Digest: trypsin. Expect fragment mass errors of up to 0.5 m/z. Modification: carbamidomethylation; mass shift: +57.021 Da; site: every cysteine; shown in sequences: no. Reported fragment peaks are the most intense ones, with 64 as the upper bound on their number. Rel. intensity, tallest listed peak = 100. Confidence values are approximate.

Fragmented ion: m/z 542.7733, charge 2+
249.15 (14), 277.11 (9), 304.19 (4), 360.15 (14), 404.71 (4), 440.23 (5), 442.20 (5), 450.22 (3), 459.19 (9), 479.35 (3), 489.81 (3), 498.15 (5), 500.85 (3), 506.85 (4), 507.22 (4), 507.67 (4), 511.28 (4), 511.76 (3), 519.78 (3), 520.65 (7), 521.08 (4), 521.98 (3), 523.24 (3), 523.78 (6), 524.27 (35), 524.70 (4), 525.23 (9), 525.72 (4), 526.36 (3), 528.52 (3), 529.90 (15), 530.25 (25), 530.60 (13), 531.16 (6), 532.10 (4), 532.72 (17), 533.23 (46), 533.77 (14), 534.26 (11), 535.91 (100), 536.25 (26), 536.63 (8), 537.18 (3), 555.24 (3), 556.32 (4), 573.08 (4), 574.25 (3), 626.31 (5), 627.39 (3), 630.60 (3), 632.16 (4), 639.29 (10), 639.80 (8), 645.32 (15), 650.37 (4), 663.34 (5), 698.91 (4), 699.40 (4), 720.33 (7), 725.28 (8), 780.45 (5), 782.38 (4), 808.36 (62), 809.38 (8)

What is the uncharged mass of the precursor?
In daltons, 1083.532, from (m/z − 1.00728) × 2.

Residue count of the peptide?
The peptide has 9 residues.

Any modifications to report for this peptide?
None.

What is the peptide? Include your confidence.
YLYDAVGQR
Estimated probability: 0.99

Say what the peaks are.
a2 249.15, b2 277.11, y3 360.15, b3 440.23, y4-NH3 442.20, y4 459.19, y5 530.25, b4 555.24, b5 626.31, y6 645.32, b6 725.28, b7 782.38, y7 808.36, y7 isotope 809.38

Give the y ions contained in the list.
y3, y4, y5, y6 and y7.

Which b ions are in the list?
b2, b3, b4, b5, b6 and b7.

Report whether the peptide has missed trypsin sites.
No, none.

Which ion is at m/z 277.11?
Identity of m/z 277.11: b2 - the first 2 residues (YL), charge 1+.